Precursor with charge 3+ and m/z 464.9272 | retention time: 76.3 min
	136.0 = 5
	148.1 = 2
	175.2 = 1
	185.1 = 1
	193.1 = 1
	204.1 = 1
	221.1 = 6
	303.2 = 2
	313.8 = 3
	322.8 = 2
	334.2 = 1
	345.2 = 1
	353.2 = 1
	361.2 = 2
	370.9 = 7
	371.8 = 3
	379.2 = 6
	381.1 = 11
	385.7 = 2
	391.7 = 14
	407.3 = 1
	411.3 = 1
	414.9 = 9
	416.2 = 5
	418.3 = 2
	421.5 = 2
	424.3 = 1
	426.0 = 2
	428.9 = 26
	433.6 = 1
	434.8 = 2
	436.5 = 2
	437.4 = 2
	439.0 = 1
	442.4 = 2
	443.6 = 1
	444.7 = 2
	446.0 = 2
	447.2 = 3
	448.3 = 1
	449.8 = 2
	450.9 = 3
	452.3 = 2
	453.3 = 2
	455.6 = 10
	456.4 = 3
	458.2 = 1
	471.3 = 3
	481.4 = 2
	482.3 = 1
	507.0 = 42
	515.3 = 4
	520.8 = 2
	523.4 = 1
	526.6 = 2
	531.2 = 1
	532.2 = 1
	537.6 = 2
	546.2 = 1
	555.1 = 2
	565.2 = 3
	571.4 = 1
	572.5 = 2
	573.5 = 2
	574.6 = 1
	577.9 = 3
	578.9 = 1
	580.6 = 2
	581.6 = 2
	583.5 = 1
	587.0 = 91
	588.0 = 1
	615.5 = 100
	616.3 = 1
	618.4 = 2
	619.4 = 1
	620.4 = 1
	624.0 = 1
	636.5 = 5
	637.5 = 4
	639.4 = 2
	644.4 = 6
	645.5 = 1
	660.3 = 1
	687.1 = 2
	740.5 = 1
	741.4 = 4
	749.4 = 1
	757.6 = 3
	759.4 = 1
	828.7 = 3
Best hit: YGC[+57.0215]ALAIEVLKR
Reliability: very strong, 99%
Close rivals: n/a
Mods: carbamidomethylation on C3
Theoretical neutral mass: 1391.7595 Da
Explained intensity: 62%
Bonds covered: 8 of 11
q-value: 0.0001
Precursor neutral mass: 1391.760 Da
Residues the ladder does not order: V9-R12
Fragment matches: y4 (515.3) | y5 (644.4) | y6 (757.6) | y6^2 (379.2) | y7^2 (414.9) | y8^2 (471.3) | y9^2 (507.0) | y10^2 (587.0) | y10^3 (391.7) | y11^2 (615.5) | b2 (221.1) | b3 (381.1) | b5 (565.2) | y5 M+1 (645.5)

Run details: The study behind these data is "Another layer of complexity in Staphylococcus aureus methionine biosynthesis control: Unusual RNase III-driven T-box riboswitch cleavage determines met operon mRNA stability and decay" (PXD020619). Sample from Staphylococcus aureus subsp. aureus str. Newman. The proteins underwent trypsin digestion. Fragmentation used: CID. Fragment masses are of low resolution, good to about 0.5 m/z.